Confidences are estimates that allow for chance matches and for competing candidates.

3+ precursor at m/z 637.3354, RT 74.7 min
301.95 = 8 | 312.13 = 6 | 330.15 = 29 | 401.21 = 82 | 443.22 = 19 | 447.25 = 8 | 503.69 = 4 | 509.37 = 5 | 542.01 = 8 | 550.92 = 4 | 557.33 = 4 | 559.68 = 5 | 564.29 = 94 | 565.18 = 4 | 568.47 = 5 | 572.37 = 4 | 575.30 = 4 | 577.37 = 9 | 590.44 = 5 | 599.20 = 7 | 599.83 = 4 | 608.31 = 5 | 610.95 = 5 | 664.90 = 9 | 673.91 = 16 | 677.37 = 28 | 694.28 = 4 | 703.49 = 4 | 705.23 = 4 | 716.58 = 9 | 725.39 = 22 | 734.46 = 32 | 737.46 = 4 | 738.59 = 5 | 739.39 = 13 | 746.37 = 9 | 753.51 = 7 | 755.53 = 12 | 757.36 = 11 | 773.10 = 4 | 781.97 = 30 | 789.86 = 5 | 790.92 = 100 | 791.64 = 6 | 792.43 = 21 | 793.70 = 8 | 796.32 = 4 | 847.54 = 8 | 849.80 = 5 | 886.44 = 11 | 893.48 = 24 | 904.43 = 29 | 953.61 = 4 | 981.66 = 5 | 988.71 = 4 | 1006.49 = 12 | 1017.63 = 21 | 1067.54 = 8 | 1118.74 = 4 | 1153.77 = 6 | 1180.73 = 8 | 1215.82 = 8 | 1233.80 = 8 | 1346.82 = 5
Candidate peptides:
* (fo)-STLINSLFLTDLYPER [55%]
* S(fo)TLINSLFLTDLYPER [20%]
* ST(fo)LINSLFLTDLYPER [15%]
Observed mass: 1908.984 Da
Fragment matches (first sequence):
ion	m/z
y3	401.21
y4	564.29
y5	677.37
y6	792.43
y7	893.48
y7 2+	447.25
y8	1006.49
y8 2+	503.69
y9 2+	577.37
y12 2+	734.46
y13 2+	790.92
y14 2+	847.54
b3	330.15
b4	443.22
b5	557.33
b7	757.36
b8	904.43
b9	1017.63
b9 2+	509.37
b10	1118.74
b12	1346.82
b12 2+	673.91
b13 2+	755.53
y12-H2O 2+	725.39
y13-H2O 2+	781.97
b3-H2O	312.13
b7-H2O	739.39
b8-H2O	886.44
b10-H2O 2+	550.92
b11-H2O 2+	608.31
b12-H2O 2+	664.90
b13-H2O 2+	746.37
y4 isotope	565.18

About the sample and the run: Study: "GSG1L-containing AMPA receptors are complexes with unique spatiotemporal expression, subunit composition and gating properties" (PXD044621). Derived from Rattus norvegicus. Sample details: material: brain membranes; extract: affinity purified protein complexes, in-gel tryptic digest. Proteolysis: trypsin. The data come from LTQ Orbitrap Elite. Fragments were measured at unit resolution, so match them within 0.5 m/z.